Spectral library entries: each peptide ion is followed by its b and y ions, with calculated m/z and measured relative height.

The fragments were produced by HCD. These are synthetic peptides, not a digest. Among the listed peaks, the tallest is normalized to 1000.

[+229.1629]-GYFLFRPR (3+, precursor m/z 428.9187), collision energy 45
ion at 175.119, 690 y1;
ion at 272.172, 510 y2;
ion at 287.192, 960 b1;
ion at 344.716, 20 y5^2;
ion at 418.250, 80 y6^2;
ion at 428.273, 20 y3;
ion at 450.255, 1000 b2;
ion at 575.341, 30 y4;
ion at 597.323, 290 b3;
ion at 688.425, 50 y5;
ion at 710.407, 50 b4;
ion at 835.494, 20 y6

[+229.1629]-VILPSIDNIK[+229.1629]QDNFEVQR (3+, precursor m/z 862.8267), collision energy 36
ion at 175.119, 380 y1;
ion at 303.178, 80 y2;
ion at 329.239, 900 b1;
ion at 402.246, 230 y3;
ion at 442.323, 970 b2;
ion at 531.289, 50 y4;
ion at 555.407, 1000 b3;
ion at 652.460, 10 b4;
ion at 678.357, 70 y5;
ion at 696.875, 130 y9^2;
ion at 739.492, 140 b5;
ion at 753.417, 100 y10^2;
ion at 776.497, 170 b10^2;
ion at 792.400, 660 y6;
ion at 810.439, 770 y11^2;
ion at 840.527, 70 b11^2;
ion at 852.576, 40 b6;
ion at 867.952, 80 y12^2;
ion at 898.040, 270 b12^2;
ion at 907.427, 140 y7;
ion at 924.494, 40 y13^2;
ion at 955.062, 80 b13^2;
ion at 967.603, 260 b7;
ion at 968.010, 60 y14^2;
ion at 1016.537, 860 y15^2;
ion at 1028.596, 50 b14^2;
ion at 1035.485, 190 y8;
ion at 1073.079, 310 y16^2;
ion at 1081.646, 100 b8;
ion at 1093.117, 170 b15^2;
ion at 1129.621, 290 y17^2;
ion at 1142.651, 60 b16^2;
ion at 1194.729, 40 b9;
ion at 1206.681, 130 b17^2;
ion at 1392.743, 130 y9;
ion at 1505.827, 20 y10;
ion at 1619.870, 40 y11;
ion at 1734.897, 30 y12

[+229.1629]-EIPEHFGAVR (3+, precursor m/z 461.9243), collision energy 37
ion at 175.119, 554 y1;
ion at 274.187, 43 y2;
ion at 343.690, 65 y6^2;
ion at 345.224, 33 y3;
ion at 359.213, 696 b1;
ion at 402.246, 554 y4;
ion at 418.229, 120 b5^2;
ion at 456.738, 22 y8^2;
ion at 472.297, 1000 b2;
ion at 520.274, 33 b7^2;
ion at 549.314, 783 y5;
ion at 569.350, 109 b3;
ion at 686.373, 174 y6;
ion at 698.392, 804 b4;
ion at 815.416, 54 y7;
ion at 912.469, 87 y8

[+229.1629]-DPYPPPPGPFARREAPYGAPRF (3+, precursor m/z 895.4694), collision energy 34
ion at 345.197, 1000 b1;
ion at 419.240, 50 y3;
ion at 442.250, 120 b2;
ion at 490.277, 20 y4;
ion at 547.299, 20 y5;
ion at 582.301, 10 y10^2;
ion at 605.313, 350 b3;
ion at 660.352, 30 y11^2;
ion at 702.366, 40 b4;
ion at 761.406, 20 b12^2;
ion at 799.419, 10 b5;
ion at 807.415, 50 y7;
ion at 817.931, 10 y14^2;
ion at 839.457, 30 b13^2;
ion at 846.442, 180 y15^2;
ion at 878.452, 110 y8;
ion at 894.968, 100 y16^2;
ion at 896.472, 20 b6;
ion at 943.495, 100 y17^2;
ion at 992.021, 100 y18^2;
ion at 1007.495, 30 y9;
ion at 1040.547, 240 y19^2;
ion at 1098.065, 30 b18^2;
ion at 1122.079, 20 y20^2;
ion at 1163.596, 30 y10;
ion at 1170.605, 270 y21^2;
ion at 1182.110, 20 b20^2

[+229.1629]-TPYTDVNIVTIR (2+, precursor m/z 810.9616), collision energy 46
ion at 175.119, 1000 y1;
ion at 288.203, 200 y2;
ion at 331.218, 790 b1;
ion at 389.251, 160 y3;
ion at 488.319, 150 y4;
ion at 591.334, 180 b3;
ion at 601.403, 100 y5;
ion at 692.382, 100 b4;
ion at 715.446, 90 y6;
ion at 807.409, 910 b5;
ion at 814.515, 580 y7;
ion at 906.477, 160 b6;
ion at 929.541, 90 y8;
ion at 1020.520, 300 b7;
ion at 1030.589, 80 y9;
ion at 1133.604, 20 b8;
ion at 1193.652, 60 y10;
ion at 1290.705, 140 y11;
ion at 1446.804, 10 b11

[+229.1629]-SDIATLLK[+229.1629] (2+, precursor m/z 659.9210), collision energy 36
ion at 317.202, 140 b1;
ion at 376.276, 580 y1;
ion at 432.229, 1000 b2;
ion at 489.360, 400 y2;
ion at 545.313, 300 b3;
ion at 602.444, 250 y3;
ion at 616.350, 310 b4;
ion at 703.492, 310 y4;
ion at 717.398, 310 b5;
ion at 774.529, 380 y5;
ion at 830.482, 350 b6;
ion at 887.613, 400 y6;
ion at 943.566, 310 b7;
ion at 1002.640, 130 y7

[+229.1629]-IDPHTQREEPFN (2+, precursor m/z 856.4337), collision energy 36
ion at 280.129, 20 y2;
ion at 343.254, 130 b1;
ion at 377.182, 40 y3;
ion at 458.281, 1000 b2;
ion at 539.304, 20 b7^2;
ion at 555.334, 10 b3;
ion at 603.825, 30 b8^2;
ion at 627.797, 10 y10^2;
ion at 668.346, 100 b9^2;
ion at 692.393, 40 b4;
ion at 716.873, 20 b10^2;
ion at 790.407, 30 b11^2;
ion at 791.368, 10 y6;
ion at 793.441, 10 b5;
ion at 919.427, 10 y7;
ion at 1020.474, 20 y8;
ion at 1254.586, 270 y10;
ion at 1369.613, 20 y11

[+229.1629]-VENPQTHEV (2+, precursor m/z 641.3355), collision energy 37
ion at 329.239, 170 b1;
ion at 384.188, 360 y3;
ion at 458.281, 250 b2;
ion at 485.235, 100 y4;
ion at 518.275, 210 b7^2;
ion at 572.324, 1000 b3;
ion at 582.796, 240 b8^2;
ion at 669.377, 70 b4;
ion at 710.347, 60 y6;
ion at 797.435, 500 b5;
ion at 898.483, 560 b6

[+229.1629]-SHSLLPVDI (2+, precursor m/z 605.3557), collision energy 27
ion at 132.102, 10 y1;
ion at 247.129, 70 y2;
ion at 327.692, 100 b4^2;
ion at 346.197, 10 y3;
ion at 384.234, 300 b5^2;
ion at 432.761, 250 b6^2;
ion at 443.250, 650 y4;
ion at 454.261, 20 b2;
ion at 482.295, 180 b7^2;
ion at 539.808, 390 b8^2;
ion at 541.293, 40 b3;
ion at 556.334, 50 y5;
ion at 654.377, 200 b4;
ion at 767.461, 1000 b5;
ion at 963.582, 40 b7;
ion at 1078.609, 20 b8